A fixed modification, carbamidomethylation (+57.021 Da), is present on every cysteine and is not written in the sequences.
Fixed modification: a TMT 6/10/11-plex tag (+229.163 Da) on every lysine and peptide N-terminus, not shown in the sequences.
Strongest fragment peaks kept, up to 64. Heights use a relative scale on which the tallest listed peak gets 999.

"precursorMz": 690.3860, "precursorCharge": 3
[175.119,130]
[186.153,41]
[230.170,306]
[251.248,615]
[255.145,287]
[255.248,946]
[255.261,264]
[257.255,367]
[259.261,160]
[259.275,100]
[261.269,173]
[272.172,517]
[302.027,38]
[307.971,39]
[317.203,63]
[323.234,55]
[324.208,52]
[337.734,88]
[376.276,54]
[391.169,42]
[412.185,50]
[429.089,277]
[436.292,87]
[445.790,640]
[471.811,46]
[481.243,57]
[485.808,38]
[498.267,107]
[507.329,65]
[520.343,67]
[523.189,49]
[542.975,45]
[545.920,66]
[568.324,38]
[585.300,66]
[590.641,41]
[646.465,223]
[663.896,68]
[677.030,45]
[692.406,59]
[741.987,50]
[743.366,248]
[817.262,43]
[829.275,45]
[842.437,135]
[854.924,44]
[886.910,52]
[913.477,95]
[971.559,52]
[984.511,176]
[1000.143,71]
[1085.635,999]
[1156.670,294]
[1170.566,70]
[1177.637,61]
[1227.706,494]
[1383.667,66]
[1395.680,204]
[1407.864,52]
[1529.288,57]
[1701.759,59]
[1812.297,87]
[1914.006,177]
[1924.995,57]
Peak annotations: y1 at 175.119, y2 at 272.172, y4 at 498.267, y5 at 585.300, y7 at 743.366, y8 at 842.437, y9 at 913.477, y10 at 984.511, y12 at 1170.566, y14 at 1395.680, b1 at 317.203, b2++ at 337.734, b5++ at 485.808, b6 at 1085.635, b7 at 1156.670, b8 at 1227.706, b9++ at 663.896, b10++ at 692.406, y2-NH3 at 255.145, y4-NH3 at 481.243, a2 at 646.465, internal PQAD at 412.185, intact tag at 230.170
Rank 1: SKPQADAAVGTSPEPR (very high, 99%)
Chemical formula: C83[13C]8H151N23[15N]2O29
Monoisotopic mass: 2068.1319 Da
Precursor error: +2.1 ppm
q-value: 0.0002
Source protein: Mitochondrial antiviral-signaling protein (A0A3Q2DAV2)
Observed mass: 2068.136 Da
Order taken from the database: P3-Q4, P13-E14

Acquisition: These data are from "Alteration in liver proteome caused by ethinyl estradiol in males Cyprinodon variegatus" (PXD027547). The sample was obtained from Cyprinodon variegatus. Sample details: run type: fraction series; material: liver; sex: male; TMT mix: 5 ethinyl estradiol 100 ng/L pools and 5 solvent control (DMSO) pools; time: 7 days exposure. The peptides come from proteins digested with trypsin. Acquisition instrument: LTQ Orbitrap Elite.